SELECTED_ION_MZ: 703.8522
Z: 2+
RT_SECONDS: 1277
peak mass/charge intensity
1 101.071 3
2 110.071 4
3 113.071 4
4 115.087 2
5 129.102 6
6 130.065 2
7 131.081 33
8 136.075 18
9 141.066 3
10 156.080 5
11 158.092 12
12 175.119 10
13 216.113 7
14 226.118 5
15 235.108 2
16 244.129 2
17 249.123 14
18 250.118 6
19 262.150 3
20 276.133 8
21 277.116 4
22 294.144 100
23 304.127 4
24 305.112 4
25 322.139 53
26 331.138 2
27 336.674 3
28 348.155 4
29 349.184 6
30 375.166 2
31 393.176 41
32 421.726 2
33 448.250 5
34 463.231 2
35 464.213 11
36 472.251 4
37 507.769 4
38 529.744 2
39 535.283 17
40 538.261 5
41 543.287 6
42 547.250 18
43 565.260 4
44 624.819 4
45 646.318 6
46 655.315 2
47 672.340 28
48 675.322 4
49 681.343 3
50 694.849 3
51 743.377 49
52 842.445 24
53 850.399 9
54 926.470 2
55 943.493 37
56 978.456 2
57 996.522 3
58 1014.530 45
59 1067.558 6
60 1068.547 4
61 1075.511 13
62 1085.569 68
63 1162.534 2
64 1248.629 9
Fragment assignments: {"y1": 175.119, "y2": 262.150, "y3": 349.184, "y4": 448.250, "y5": 535.283, "y6": 672.340, "y6^2+": 336.674, "y7": 743.377, "y8": 842.445, "y8^2+": 421.726, "y9": 943.493, "y9^2+": 472.251, "y10": 1014.530, "y10^2+": 507.769, "y11": 1085.569, "y11^2+": 543.287, "y12": 1248.629, "y12^2+": 624.819, "b2": 322.139, "b3": 393.176, "b4": 464.213, "b5": 565.260, "y1-NH3": 158.092, "y6-NH3": 655.315, "y9-NH3": 926.470, "y10-H2O": 996.522, "y11-H2O": 1067.558, "y11-NH3": 1068.547, "b2-H2O": 304.127, "b3-H2O": 375.166, "b5-H2O": 547.250, "b6-H2O": 646.318, "a1": 131.081, "a2": 294.144, "precursor-H2O^2+": 694.849, "internal AAT-H2O": 226.118, "internal YA": 235.108, "internal AAT": 244.129, "immonium H": 110.071, "immonium Y": 136.075}
Top candidate: [+57.0215]-TYAATVAHSVSSR
ID confidence: 65%
Other candidates: something unlisted, 35%
Neutral mass: 1405.690 Da

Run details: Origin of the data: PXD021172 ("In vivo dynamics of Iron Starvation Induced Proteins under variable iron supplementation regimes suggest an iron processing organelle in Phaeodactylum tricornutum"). The sample is from Phaeodactylum tricornutum. Experimental condition: material: cells. Protease used: trypsin. Spectra from Q Exactive Plus.